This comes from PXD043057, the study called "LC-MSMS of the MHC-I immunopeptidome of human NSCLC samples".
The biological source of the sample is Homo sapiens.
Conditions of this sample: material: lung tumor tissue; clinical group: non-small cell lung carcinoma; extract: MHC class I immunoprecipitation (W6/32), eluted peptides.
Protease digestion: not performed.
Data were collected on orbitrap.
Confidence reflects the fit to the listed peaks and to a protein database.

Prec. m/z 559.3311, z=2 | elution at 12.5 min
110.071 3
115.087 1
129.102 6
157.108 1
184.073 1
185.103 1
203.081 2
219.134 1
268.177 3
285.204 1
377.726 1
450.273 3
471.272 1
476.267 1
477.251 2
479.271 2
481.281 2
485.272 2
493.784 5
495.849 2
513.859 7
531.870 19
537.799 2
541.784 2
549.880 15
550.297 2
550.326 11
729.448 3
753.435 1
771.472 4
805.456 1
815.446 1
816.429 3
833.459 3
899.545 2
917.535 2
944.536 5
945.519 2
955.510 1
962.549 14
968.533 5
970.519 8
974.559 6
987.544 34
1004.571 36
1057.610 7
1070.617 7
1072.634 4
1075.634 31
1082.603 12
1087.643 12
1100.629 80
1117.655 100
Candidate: KRSSRRQSL [fairly high, 90%]
PTMs: none
Calculated monoisotopic mass: 1116.6476 Da
Precursor error: +0.1 ppm
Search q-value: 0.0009
Organism: Homo sapiens
Observed mass: 1116.648 Da
Order not fixed by the main ion series: K1-R2, S3-R6
Annotated peaks:
ion	m/z
parent	1117.655
parent-H2O(2+)	550.326
b8(2+)	493.784
b6	771.472
y7-NH3	816.429
b7(2+)	450.273
y7	833.459
b2-NH3	268.177
b8-NH3(2+)	485.272
b2	285.204
y7-H2O	815.446
y2	219.134
b6-NH3(2+)	377.726